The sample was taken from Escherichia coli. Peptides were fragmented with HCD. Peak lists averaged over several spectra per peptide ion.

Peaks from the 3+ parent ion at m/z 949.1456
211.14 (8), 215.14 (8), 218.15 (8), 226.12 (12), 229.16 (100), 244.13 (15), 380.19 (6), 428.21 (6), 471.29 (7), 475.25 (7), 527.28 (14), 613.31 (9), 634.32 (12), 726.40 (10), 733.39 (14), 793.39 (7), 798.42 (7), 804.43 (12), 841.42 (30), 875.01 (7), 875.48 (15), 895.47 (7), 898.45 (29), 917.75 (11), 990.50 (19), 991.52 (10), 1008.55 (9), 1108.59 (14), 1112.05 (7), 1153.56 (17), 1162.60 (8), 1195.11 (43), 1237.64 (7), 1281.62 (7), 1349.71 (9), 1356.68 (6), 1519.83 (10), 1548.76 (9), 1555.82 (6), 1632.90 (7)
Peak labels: 218.15 y(2), 634.32 y(6), 733.39 y(7), 804.43 y(8), 875.48 y(9), 990.50 y(10), 991.52 y(10) isotope, 1153.56 y(11), 1195.11 y(22)++, 1281.62 y(12), 1548.76 y(15)
Leading candidate: AQEKRPDLMIDGPLQYDAAVMADVAK
Confidence: good
Could also be: none
Mods: none | Calculated monoisotopic mass: 2844.4150 Da | Share of listed intensity explained: 30% | Protein: Phosphate acetyltransferase (pta, P0A9M8) | Taxon: Escherichia coli